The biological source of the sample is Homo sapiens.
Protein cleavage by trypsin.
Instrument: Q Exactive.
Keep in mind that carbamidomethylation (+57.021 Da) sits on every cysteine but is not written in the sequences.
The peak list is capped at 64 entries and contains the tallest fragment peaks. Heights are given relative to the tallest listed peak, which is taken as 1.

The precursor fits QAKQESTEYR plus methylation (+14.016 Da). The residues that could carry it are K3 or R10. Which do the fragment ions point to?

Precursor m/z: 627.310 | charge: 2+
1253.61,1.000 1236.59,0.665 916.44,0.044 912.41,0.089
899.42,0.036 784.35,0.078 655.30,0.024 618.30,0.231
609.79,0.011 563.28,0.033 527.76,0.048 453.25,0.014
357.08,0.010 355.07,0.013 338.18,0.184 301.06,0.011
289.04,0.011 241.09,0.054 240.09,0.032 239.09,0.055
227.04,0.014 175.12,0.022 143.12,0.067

QAK(+14.02)QESTEYR, with K3 as the site. Evidence: y2 at 338.18, y6 at 784.35 and y7 at 912.41. Fits K3. Does not fit R10.

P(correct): 90%
Annotation: 1253.61 is precursor, 618.30 is precursor-18^2, 338.18 is y2, 912.41 is y7, 784.35 is y6, 527.76 is y8^2, 916.44 is b8, 563.28 is y9^2, 655.30 is y5, 175.12 is y1, 453.25 is b4-17